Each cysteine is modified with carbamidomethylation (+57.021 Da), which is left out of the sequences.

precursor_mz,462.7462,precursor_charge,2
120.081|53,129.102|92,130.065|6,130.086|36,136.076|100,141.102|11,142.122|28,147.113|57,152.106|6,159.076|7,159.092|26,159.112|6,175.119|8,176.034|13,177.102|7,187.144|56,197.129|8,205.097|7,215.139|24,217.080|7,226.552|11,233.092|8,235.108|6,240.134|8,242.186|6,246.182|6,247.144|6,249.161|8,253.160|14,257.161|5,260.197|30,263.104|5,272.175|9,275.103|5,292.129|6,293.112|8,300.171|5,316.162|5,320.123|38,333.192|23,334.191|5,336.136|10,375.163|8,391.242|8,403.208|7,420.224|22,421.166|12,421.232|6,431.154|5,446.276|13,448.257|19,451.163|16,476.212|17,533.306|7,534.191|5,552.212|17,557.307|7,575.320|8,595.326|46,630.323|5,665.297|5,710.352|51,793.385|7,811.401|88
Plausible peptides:
- ITDFGMIK [almost certain]
Modified residues: none
Formula: C42H69N9O12S
Theoretical neutral mass: 923.4786 Da
Bond coverage: 6 of 7
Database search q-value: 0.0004
Protein's organism: Fervidobacterium pennivorans
Observed mass: 923.478 Da
Order not fixed by the main ion series: G5-M6
Explained peaks:
| m/z | ion |
|---|---|
| 120.081 | Imm-F |
| 129.102 | y1-H2O |
| 130.086 | y1-NH3 |
| 147.113 | y1 |
| 177.102 | int. FG-CO |
| 187.144 | a2 |
| 197.129 | b2-H2O |
| 205.097 | int. FG |
| 215.139 | b2 |
| 217.080 | int. TD |
| 235.108 | int. DF-CO |
| 242.186 | y2-H2O |
| 260.197 | y2 |
| 263.104 | int. DF |
| 320.123 | int. DFG |
| 336.136 | int. FGM |
| 448.257 | y4 |
| 451.163 | int. DFGM |
| 595.326 | y5 |
| 665.297 | b6 |
| 710.352 | y6 |
| 793.385 | y7-H2O |
| 811.401 | y7 |

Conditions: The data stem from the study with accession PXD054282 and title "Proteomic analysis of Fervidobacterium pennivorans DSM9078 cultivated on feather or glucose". Species sampled: Fervidobacterium pennivorans DSM 9078. Conditions of this sample: strain: DSM 9078; genome: CP003260. The digest was prepared with trypsin. Acquisition was done on Orbitrap Exploris 480.